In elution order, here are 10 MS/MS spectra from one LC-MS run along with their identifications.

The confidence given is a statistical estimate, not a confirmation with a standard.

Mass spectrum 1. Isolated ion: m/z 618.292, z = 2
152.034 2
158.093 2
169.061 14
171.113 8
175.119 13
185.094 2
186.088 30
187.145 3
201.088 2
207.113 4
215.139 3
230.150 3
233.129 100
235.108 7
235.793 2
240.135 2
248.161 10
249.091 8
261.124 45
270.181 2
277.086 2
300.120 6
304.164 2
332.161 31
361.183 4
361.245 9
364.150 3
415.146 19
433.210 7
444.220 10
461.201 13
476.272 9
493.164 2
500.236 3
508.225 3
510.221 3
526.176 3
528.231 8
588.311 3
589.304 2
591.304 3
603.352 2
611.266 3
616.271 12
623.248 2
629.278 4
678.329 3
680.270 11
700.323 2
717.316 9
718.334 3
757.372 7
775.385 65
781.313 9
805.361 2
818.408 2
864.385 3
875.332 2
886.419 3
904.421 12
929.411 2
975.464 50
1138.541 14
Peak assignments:
y2+ +TK 248.161
y3+ +L 361.245
y4+ +D 476.272
y5+ +D 591.304
y6+ +S 678.329
y7+ +P 775.385
y8+ +E 904.421
y9+ +A 975.464
b2+ +PY 261.124
b3+ +A 332.161
b4+ +E 461.201
y2-H2O+ 230.150
y7-H2O+ 757.372
y8-H2O+ 886.419
a2+ 233.129
a3+ 304.164
a4+ 433.210
int PS 185.094
int LT-CO 187.145
int AE 201.088
int YA-CO 207.113
int LT 215.139
int YA 235.108
int PSD 300.120
int YAE 364.150
int PSDD 415.146
int PSDDL 528.231
int PSDDLT 629.278
Likeliest peptide: PYAEPSDDLTK
Probability: 0.99
Other possibilities: none found
Cleavages seen: 8 of 10 | From protein: Acyl-coenzyme A dehydrogenase (THAPS_269316, B5YP04) | Neutral mass: 1234.569 Da | Order taken from the database: P1-Y2, T10-K11

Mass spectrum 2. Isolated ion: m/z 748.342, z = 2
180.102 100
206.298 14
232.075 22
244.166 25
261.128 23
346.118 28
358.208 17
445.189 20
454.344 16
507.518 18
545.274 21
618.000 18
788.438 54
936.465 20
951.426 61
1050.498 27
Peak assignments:
y8+ 951.426
y9+ +V 1050.498
b2+ +C(cam)A 232.075
b3+ +N 346.118
b4+ +V 445.189
Likeliest peptide: C(cam)ANVVTDDC(cam)IATR selected as M+1
Probability: 0.90
Other possibilities: none found
Cleavages seen: 4 of 12 | From protein: G-protein coupled receptors family 3 profile domain-containing protein (THAPSDRAFT_7839, B8C7N6) | Neutral mass: 1494.669 Da (M+1 peak) | Order taken from the database: C1-A2, T6-R13

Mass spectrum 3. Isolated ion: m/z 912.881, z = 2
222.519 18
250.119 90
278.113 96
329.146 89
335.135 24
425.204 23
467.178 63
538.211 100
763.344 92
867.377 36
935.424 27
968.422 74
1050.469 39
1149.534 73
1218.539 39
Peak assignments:
y3+ +C(cam)C(cam)K 467.178
y4+ +A 538.211
y7+ +SEL 867.377
y8+ +T 968.422
b2+ +NY 278.113
b3+ +G 335.135
a2+ 250.119
Likeliest peptide: NYGSGQSYTSELAC(cam)C(cam)K
Probability: 0.90
Other possibilities: none found
Cleavages seen: 6 of 15 | From protein: Uncharacterized protein (THAPSDRAFT_8028, B8C872) | Neutral mass: 1823.747 Da | Peptide ends: one end was not made by the enzyme | Order taken from the database: N1-Y2, S4-Y8, S10-L12, C14-K16

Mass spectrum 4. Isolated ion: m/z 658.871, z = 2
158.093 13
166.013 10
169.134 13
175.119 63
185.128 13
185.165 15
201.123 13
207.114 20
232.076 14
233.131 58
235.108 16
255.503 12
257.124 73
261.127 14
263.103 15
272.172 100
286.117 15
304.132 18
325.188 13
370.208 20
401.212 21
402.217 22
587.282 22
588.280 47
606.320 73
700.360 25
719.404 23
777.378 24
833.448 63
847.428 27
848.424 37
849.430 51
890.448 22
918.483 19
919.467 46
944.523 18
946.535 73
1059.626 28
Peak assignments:
y1+ +R 175.119
y6+ 606.320
y7+ +I 719.404
y8+ +N 833.448
y9+ +L 946.535
y10+ +I 1059.626
b3+ +GAQ 257.124
b4+ +I 370.208
y1-NH3+ 158.093
Likeliest peptide: GAQILNIGSSVTR selected as M+1
Probability: 0.99
Other possibilities: none found
Cleavages seen: 6 of 12 | Neutral mass: 1315.727 Da (M+1 peak) | Order taken from the database: G1-Q3, G8-T12

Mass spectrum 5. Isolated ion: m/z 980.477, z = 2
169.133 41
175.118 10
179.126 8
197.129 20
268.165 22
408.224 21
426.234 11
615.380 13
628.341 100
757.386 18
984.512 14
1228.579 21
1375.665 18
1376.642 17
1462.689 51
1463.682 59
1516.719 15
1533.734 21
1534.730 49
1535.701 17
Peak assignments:
y1+ +R 175.118
y5+ 628.341
y6+ +E 757.386
y8+ +NL 984.512
y10+ +DE 1228.579
y11+ +F 1375.665
y12+ +S 1462.689
y13+ +A 1533.734
b5+ 426.234
y13-NH3+ 1516.719
b5-H2O+ 408.224
int PV-CO 169.133
int PV 197.129
int APV 268.165
y12+ iso1 1463.682
y13+ iso1 1534.730
Likeliest peptide: ASAPVASFDENLEPQEVR selected as M+1
Probability: 0.90
Other possibilities: none found
Cleavages seen: 8 of 17 | From protein: Uncharacterized protein (THAPSDRAFT_262032, B8C0Z7) | Neutral mass: 1958.939 Da (M+1 peak) | Order taken from the database: A1-V5, D9-E10, N11-L12, P14-V17

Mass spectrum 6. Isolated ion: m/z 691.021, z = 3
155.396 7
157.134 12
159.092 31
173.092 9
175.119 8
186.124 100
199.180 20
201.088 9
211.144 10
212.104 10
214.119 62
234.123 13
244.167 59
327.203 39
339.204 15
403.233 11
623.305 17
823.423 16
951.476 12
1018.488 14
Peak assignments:
y2+ +PK 244.167
y5+ +YSE 623.305
y7+ +TV 823.423
y8+ +Q 951.476
b2+ +NV 214.119
b3+ +I 327.203
a2+ 186.124
int AT 173.092
Likeliest peptide: NVILADGTYATQTVYSEPK selected as M+1
Probability: 0.90
Other possibilities: none found
Cleavages seen: 6 of 18 | From protein: Coatomer subunit beta (COP2, B8C072) | Neutral mass: 2070.041 Da (M+1 peak) | Order taken from the database: N1-V2, L4-T11, T13-V14, Y15-E17, P18-K19

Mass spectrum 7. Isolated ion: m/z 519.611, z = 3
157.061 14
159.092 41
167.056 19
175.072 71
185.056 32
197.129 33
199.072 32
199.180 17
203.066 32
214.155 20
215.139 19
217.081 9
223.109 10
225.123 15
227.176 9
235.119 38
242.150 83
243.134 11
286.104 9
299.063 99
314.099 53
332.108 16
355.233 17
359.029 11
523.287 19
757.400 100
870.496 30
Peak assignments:
y4+ 523.287
y6+ +PH 757.400
b2+ +DS 203.066
b3+ +E 332.108
b2-H2O+ 185.056
b3-H2O+ 314.099
a2+ 175.072
int SE-H2O 199.072
int LL-CO 199.180
int LQ-CO 214.155
int EL-CO 215.139
int SE 217.081
int EL-H2O 225.123
int LL 227.176
int PH 235.119
int LQ 242.150
int EL 243.134
int LLQ 355.233
Likeliest peptide: DSELLQLPHFTQK selected as M+1
Probability: 0.90
Other possibilities: none found
Cleavages seen: 4 of 12 | From protein: J domain-containing protein (THAPSDRAFT_26957, B8BTM0) | Neutral mass: 1555.811 Da (M+1 peak) | Order taken from the database: D1-S2, L4-L7, P8-H9, F10-K13

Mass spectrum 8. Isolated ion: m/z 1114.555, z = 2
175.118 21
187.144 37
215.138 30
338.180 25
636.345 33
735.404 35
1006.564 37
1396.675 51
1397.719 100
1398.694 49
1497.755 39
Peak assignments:
y1+ +R 175.118
y2+ +Y 338.180
y5+ +ANL 636.345
y6+ +V 735.404
y9+ +GTL 1006.564
y13+ 1396.675
b2+ +TL 215.138
a2+ 187.144
Likeliest peptide: TLAQTNTTGDSMGTLVANLYR selected as M+1
Probability: 0.90
Other possibilities: none found
Cleavages seen: 7 of 20 | From protein: Mitochondrial carrier protein (THAPSDRAFT_21069, B8BSF4) | Neutral mass: 2227.095 Da (M+1 peak) | Order taken from the database: T1-L2, A3-T8, G9-M12, G13-L15, A17-L19

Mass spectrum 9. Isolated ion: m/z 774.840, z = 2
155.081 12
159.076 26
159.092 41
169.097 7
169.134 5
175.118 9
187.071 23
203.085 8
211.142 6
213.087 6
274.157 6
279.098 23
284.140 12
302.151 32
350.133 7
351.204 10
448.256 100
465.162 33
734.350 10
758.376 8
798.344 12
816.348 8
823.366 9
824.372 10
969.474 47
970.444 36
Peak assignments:
y3+ +GFK 351.204
y4+ +P 448.256
y7+ +MED 823.366
y8+ +F 970.444
b2+ +DA 187.071
b3+ +Y 350.133
b4+ +D 465.162
a2+ 159.076
int PG 155.081
int DP 213.087
int YD 279.098
int PGF 302.151
y7+ iso1 824.372
Likeliest peptide: DAYDIFMEDPGFK selected as M+1
Probability: 0.99
Other possibilities: none found
Cleavages seen: 7 of 12 | From protein: SSD domain-containing protein (THAPSDRAFT_21161, B8BTM9) | Neutral mass: 1547.665 Da (M+1 peak) | Order taken from the database: D1-A2, M7-D9, G11-K13

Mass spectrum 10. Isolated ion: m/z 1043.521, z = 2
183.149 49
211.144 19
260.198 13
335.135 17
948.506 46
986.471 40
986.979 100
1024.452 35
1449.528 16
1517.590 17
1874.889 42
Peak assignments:
y2+ +LK 260.198
y8+ 948.506
y17+ 1874.889
y18++ +P 986.471
b2+ +LP 211.144
b10+ 1024.452
a2+ 183.149
y18++ iso1 986.979
Likeliest peptide: LPPNDSEDGVLPEVAEYLK selected as M+1
Probability: 0.90
Other possibilities: none found
Cleavages seen: 5 of 18 | From protein: EF containing protein (THAPS_269232, B5YMR6) | Neutral mass: 2085.027 Da (M+1 peak) | Order taken from the database: P3-V10, P12-Y17, L18-K19

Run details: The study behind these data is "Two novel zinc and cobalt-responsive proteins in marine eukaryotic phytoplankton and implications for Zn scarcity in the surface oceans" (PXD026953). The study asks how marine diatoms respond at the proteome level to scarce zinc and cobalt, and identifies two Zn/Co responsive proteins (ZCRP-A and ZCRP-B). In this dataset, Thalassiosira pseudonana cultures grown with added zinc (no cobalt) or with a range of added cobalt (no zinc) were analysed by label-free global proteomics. Sample conditions: organism: Thalassiosira pseudonana; strain: CCMP1335; material: whole cells; treatment: cobalt added (no zinc); time: log phase; medium: EDTA-buffered trace metal seawater medium. Protease used: trypsin. Mass spectrometer used: Q Exactive.